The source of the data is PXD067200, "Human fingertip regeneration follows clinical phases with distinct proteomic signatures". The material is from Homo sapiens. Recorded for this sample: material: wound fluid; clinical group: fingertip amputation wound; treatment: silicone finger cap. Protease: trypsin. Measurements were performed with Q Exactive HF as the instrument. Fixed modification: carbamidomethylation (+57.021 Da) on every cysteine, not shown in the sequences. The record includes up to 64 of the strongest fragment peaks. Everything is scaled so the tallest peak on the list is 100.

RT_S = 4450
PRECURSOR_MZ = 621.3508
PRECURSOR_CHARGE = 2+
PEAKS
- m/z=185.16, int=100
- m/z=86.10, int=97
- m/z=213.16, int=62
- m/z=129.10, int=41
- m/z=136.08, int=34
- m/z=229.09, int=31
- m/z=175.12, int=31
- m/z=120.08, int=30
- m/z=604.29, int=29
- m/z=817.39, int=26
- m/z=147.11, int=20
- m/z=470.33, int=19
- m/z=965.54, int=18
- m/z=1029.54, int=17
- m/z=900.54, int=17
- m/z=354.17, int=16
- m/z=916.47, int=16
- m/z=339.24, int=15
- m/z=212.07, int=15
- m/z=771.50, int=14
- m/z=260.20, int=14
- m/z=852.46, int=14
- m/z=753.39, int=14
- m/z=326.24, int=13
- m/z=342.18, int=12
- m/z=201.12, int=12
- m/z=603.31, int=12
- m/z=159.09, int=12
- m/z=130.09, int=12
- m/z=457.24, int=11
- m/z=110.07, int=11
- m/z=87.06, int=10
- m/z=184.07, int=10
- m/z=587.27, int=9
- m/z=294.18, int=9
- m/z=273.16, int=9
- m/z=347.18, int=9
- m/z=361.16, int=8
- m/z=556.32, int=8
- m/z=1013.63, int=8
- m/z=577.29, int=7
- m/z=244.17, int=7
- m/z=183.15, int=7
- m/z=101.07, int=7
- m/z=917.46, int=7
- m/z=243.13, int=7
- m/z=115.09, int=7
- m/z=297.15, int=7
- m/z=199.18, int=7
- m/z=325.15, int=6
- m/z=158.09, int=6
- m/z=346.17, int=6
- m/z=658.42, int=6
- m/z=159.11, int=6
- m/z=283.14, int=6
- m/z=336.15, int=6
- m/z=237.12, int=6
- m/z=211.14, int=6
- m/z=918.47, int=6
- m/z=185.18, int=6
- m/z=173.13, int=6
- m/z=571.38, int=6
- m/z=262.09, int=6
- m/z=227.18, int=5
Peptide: LVLVNM[Oxidation]VYFK [99%]
PTMs: oxidation on M6
Chemical formula: C60H96N12O14S
Calculated mass: 1240.6890 Da
Precursor error: -1.5 ppm
Backbone bonds with an ion: 7 of 9
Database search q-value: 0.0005
Source protein: Serpin B13 (SERPINB13, Q9UIV8)
Protein's organism: Homo sapiens
Neutral mass: 1240.687 Da
Peak assignments: y1 (147.11), y2 (294.18), y3 (457.24), y4 (556.32), y6 (817.39), y7 (916.47), y8 (1029.54), b2 (213.16), b3 (326.24), y1-H2O (129.10), y1-NH3 (130.09), y6-CH4SO (753.39), y7-CH4SO (852.46), y8-CH4SO (965.54), a2 (185.16), NM[Oxidation] internal (262.09), VNM[Oxidation] internal (361.16), imm(L/I) (86.10), imm(N) (87.06), imm(F) (120.08), imm(Y) (136.08)